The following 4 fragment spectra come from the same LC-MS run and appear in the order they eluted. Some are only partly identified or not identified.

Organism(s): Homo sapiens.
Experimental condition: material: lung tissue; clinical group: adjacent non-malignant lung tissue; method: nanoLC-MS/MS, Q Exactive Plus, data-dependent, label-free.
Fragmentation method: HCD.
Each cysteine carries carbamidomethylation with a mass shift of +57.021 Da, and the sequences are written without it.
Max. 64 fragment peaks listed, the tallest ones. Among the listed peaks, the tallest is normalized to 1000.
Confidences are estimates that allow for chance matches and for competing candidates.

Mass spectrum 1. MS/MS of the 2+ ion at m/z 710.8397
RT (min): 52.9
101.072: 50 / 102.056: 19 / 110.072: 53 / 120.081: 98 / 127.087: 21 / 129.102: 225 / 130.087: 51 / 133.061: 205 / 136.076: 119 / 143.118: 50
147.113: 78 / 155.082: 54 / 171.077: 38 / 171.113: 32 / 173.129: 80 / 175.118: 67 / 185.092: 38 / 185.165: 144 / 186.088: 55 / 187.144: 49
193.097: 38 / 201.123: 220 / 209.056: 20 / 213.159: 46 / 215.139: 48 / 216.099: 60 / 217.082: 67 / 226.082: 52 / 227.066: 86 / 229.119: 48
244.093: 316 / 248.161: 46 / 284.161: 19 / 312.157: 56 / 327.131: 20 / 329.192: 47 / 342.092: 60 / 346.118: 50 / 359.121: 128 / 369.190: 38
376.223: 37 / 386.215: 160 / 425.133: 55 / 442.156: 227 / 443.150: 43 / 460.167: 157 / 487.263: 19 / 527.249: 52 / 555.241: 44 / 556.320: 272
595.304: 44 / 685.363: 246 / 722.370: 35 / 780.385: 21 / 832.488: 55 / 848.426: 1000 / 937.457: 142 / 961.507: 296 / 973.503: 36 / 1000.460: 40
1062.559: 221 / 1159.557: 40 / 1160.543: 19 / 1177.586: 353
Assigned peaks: 175.118 = y1, 329.192 = y3, 386.215 = y4, 556.320 = y6, 685.363 = y7, 848.426 = y8, 961.507 = y9, 1062.559 = y10, 1177.586 = y11, 244.093 = b2, 359.121 = b3, 460.167 = b4, 369.190 = y4-NH3, 226.082 = b2-H2O, 227.066 = b2-NH3, 342.092 = b3-NH3, 442.156 = b4-H2O, 555.241 = b5-H2O, 216.099 = a2, 127.087 = GP-CO internal, 143.118 = GI-CO internal, 155.082 = GP internal, 171.113 = GI internal, 187.144 = TI-CO internal, 215.139 = TI internal, 217.082 = DT internal, 101.072 = immonium Q, 102.056 = immonium E, 136.076 = immonium Y
Ranking:
1) N(+0.98)QDTIYEGIGGPR - 65%
2) NQ(+0.98)DTIYEGIGGPR - 30%

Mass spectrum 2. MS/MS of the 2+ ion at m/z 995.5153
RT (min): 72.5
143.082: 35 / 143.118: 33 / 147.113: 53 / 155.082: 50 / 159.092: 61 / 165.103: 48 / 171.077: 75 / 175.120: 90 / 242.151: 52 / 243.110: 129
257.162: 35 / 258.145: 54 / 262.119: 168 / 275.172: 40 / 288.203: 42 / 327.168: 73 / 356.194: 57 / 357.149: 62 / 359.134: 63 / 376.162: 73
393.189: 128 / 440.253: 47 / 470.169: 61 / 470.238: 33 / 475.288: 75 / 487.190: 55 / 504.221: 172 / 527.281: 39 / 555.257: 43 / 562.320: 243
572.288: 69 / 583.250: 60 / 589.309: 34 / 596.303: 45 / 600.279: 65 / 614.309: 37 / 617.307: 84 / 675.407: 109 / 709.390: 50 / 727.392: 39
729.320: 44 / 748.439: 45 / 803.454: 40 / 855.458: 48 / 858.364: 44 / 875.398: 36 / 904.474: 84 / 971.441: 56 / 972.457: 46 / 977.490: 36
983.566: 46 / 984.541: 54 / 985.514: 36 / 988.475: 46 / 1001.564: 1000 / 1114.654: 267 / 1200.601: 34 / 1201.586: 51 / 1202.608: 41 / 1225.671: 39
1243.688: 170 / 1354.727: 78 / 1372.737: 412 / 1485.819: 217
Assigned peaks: 147.113 = y1, 275.172 = y2, 475.288 = y4, 562.320 = y5, 675.407 = y6, 803.454 = y7, 1001.564 = y9, 1114.654 = y10, 1243.688 = y11, 1372.737 = y12, 1485.819 = y13, 262.119 = b2, 376.162 = b3, 504.221 = b4, 617.307 = b5, 875.398 = b7, 988.475 = b8, 257.162 = y2-H2O, 258.145 = y2-NH3, 983.566 = y9-H2O, 984.541 = y9-NH3, 1225.671 = y11-H2O, 1354.727 = y12-H2O, 855.458 = y15-H2O++, 359.134 = b3-NH3, 487.190 = b4-NH3, 600.279 = b5-NH3, 729.320 = b6-NH3, 858.364 = b7-NH3, 971.441 = b8-NH3, 589.309 = a5, 242.151 = QI internal, 243.110 = NQ internal, 327.168 = PTQ internal, 356.194 = NQI internal, 357.149 = NNQ internal, 440.253 = LPTQ internal, 470.238 = NNQI internal, 527.281 = PTQIS internal
Ranking:
1) FNNQIEELPTQISSLQK as its M+1 isotope - 90%
Intensity explained: 77%
Order not shown by the fragments: F1-N2, P9-T10, S14-L15

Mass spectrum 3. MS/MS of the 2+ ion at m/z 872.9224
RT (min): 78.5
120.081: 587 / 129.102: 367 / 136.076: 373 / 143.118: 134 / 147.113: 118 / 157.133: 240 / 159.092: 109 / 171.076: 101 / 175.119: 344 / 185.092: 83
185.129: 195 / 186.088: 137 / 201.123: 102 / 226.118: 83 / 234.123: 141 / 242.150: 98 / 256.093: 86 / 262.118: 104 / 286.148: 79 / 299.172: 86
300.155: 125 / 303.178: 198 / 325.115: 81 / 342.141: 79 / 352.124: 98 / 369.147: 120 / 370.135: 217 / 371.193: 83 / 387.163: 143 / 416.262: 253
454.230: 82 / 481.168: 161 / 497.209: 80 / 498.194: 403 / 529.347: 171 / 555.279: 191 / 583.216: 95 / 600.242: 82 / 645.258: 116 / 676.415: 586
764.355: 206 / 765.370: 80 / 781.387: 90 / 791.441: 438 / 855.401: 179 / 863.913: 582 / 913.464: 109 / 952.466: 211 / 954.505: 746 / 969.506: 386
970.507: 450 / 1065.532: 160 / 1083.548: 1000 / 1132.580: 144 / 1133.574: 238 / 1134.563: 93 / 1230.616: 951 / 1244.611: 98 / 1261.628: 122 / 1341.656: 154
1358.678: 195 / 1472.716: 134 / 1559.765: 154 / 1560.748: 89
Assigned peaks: 175.119 = y1, 303.178 = y2, 416.262 = y3, 529.347 = y4, 676.415 = y5, 791.441 = y6, 954.505 = y7, 1083.548 = y8, 1230.616 = y9, 1358.678 = y10, 1472.716 = y11, 1559.765 = y12, 186.088 = b2, 387.163 = b4, 1065.532 = y8-H2O, 1341.656 = y10-NH3, 256.093 = b3-NH3, 370.135 = b4-NH3, 497.209 = b5-H2O, 498.194 = b5-NH3, 645.258 = b6-NH3, 863.913 = precursor-H2O++, 242.150 = LQ internal, 120.081 = immonium F, 136.076 = immonium Y
Ranking:
1) QGSNQFEYDFLLQR - 99%
Mass error: +4.9 ppm
Intensity explained: 60%
Order not shown by the fragments: Q1-G2

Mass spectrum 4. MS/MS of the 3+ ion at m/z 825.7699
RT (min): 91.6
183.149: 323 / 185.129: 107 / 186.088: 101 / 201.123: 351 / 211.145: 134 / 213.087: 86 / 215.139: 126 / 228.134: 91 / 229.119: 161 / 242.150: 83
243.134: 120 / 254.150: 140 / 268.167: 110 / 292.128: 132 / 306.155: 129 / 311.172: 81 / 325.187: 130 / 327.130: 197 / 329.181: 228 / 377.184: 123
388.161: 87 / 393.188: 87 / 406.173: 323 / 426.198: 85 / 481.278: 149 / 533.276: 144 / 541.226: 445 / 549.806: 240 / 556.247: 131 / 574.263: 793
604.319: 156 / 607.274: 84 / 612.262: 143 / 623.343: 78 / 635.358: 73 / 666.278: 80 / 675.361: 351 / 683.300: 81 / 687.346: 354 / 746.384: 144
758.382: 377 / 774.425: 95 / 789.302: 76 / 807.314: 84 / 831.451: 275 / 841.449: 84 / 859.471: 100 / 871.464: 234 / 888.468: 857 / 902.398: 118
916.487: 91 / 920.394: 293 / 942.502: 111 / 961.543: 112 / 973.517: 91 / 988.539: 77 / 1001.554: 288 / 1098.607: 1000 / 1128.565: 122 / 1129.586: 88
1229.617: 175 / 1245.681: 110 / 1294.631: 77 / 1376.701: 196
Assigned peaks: 377.184 = y4, 604.319 = y6, 675.361 = y7, 774.425 = y8, 831.451 = y9, 888.468 = y10, 1001.554 = y11, 1098.607 = y12, 549.806 = y12++, 1245.681 = y13, 623.343 = y13++, 292.128 = b3, 533.276 = b6, 746.384 = b9, 859.471 = b10, 916.487 = b11, 973.517 = b12, 1229.617 = b15, 1376.701 = b16, 841.449 = b10-H2O, 186.088 = GGA internal, 228.134 = GLG internal, 242.150 = AGL internal, 268.167 = PLG internal, 325.187 = PLGG internal
Ranking:
1) YGAAGLGGVLGGAGQFPLGGVAARPGFG as its M+1 isotope - 90%
Intensity explained: 43%
Order not shown by the fragments: Y1-A3, A4-L6, G7-V9, A13-Q15, A23-R24, P25-G28